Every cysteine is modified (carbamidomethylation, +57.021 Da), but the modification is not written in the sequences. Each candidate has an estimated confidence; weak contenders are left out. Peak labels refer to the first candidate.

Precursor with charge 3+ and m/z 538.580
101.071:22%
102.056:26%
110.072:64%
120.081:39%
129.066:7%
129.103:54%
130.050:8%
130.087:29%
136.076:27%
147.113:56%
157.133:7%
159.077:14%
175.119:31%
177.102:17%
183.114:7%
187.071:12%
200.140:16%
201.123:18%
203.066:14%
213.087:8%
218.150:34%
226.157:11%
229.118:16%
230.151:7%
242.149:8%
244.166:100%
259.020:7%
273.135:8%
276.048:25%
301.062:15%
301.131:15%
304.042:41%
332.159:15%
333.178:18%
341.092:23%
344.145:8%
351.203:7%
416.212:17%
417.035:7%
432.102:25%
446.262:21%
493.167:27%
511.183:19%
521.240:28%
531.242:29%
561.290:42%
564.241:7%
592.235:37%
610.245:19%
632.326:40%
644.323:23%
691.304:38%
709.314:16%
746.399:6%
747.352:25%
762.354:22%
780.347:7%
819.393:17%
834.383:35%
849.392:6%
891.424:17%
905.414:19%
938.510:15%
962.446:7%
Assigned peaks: 147.113: y1 +K, 218.150: y2 +A, 333.178: y3 +D, 446.262: y4 +L, 561.290: y5 +D, 632.326: y6 +A, 747.352: y7 +D, 834.383: y8 +S, 905.414: y9 +A, 511.183: b4, 610.245: b5 +V, 709.314: b6 +V, 780.347: b7 +A, 129.103: y1-H2O, 130.087: y1-NH3, 200.140: y2-H2O, 201.123: y2-NH3, 493.167: b4-H2O, 592.235: b5-H2O, 691.304: b6-H2O, 102.056: a1, 159.077: int(AS), 187.071: int(DA), 203.066: int(SD), 229.118: int(DL), 344.145: int(DLD), 110.072: imm. H
Putative IDs:
1. EDEHVVASDADLDAK - secure
Molecular formula: C66H104N18O29
Calculated monoisotopic mass: 1612.7217 Da
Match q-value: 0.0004
Measured neutral mass: 1612.718 Da
Order not fixed by the main ion series: E1-H4

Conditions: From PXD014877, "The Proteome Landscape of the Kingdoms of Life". Experimental condition: organism: Gallus gallus; fraction: high-pH fraction 7. The protease used was trypsin. Instrument: Q Exactive, HCD.